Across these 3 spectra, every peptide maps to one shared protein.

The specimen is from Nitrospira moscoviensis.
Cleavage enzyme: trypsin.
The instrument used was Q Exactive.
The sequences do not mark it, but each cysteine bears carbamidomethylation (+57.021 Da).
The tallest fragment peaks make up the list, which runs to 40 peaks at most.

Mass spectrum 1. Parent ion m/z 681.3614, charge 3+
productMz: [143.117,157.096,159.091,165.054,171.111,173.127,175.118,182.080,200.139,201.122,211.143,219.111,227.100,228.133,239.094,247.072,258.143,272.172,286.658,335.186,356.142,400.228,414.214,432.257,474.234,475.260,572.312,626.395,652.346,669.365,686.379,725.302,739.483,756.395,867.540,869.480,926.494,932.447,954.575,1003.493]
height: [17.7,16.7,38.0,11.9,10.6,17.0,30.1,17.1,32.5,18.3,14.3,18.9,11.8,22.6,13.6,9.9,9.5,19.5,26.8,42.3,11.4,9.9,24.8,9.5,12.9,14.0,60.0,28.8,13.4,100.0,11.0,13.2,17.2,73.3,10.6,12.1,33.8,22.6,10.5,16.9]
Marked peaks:
143.12: int LG-CO
157.10: int GV
171.11: int LG
173.13: int IS-CO
175.12: y1
201.12: int IS
211.14: b2
219.11: int AF
247.07: int MD
258.14: int GIS
286.66: y6^2
335.19: y7^2
400.23: y4-H2O
474.23: int PASAF
475.26: y5
572.31: y6
669.37: y7
686.38: b7
756.40: y8
869.48: y9
926.49: y10
932.45: b9
1003.49: b10
Interpretation: LPASAFVMDALGISPPGSGVR (99%)

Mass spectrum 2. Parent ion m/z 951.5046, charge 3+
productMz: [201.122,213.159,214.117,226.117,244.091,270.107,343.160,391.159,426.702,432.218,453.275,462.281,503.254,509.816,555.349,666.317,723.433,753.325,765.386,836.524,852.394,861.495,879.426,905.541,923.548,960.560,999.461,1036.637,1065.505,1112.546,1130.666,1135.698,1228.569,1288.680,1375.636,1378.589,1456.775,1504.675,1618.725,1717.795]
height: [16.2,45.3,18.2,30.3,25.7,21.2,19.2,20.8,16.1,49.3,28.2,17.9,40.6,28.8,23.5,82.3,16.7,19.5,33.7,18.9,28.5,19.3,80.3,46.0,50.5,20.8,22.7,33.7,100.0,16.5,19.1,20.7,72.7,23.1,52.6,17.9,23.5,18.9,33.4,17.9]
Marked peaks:
201.12: int LS
213.16: b2
214.12: int VN
244.09: int NE
343.16: int VNE
391.16: int NEF
432.22: y4
453.28: b9-H2O^2
462.28: b9^2
503.25: y5
509.82: b10-H2O^2
555.35: b5
666.32: y6
723.43: b7
765.39: y7
836.52: b8
879.43: y8
905.54: b9-H2O
923.55: b9
1036.64: b10
1065.51: y9
1135.70: b11
1228.57: y10
1375.64: y11
1504.68: y12
1618.73: y13
1717.80: y14
Interpretation: LVVKDPALSLVVNEFYWNVYAGAER (99%)

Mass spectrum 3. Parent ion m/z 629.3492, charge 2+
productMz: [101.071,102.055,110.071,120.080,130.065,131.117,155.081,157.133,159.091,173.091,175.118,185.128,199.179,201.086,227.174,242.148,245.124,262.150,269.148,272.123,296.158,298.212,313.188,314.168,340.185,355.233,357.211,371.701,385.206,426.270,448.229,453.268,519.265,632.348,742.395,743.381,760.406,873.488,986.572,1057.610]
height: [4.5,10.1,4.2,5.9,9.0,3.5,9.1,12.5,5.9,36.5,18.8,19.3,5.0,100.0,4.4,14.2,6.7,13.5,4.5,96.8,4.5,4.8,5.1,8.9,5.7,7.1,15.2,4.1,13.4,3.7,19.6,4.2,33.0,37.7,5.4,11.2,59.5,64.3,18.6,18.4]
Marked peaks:
101.07: imm. Q
102.06: imm. E
157.13: int AL-CO
159.09: imm. W
173.09: a2
175.12: y1
185.13: int AL
199.18: int LL-CO
201.09: b2
227.17: int LL
242.15: int LQ
245.12: y2-NH3
262.15: y2
272.12: b3
296.16: int EAL-H2O
298.21: int ALL
313.19: int QLA
314.17: int EAL
355.23: int LLQ
357.21: a4
371.70: y6-H2O^2
385.21: b4
426.27: int ALLQ
448.23: y3
519.27: y4
632.35: y5
742.40: y6-H2O
743.38: y6-NH3
760.41: y6
873.49: y7
986.57: y8
1057.61: y9
Interpretation: AEALLQLAWSR (99%)

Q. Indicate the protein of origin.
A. Uncharacterized protein (NITMOv2_4591, A0A0K2GJ39).

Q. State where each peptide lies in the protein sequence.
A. LPASAFVMDALGISPPGSGVR (136-156), LVVKDPALSLVVNEFYWNVYAGAER (344-368), AEALLQLAWSR (446-456).

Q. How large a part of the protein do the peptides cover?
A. They cover 57 of 566 residues (10%).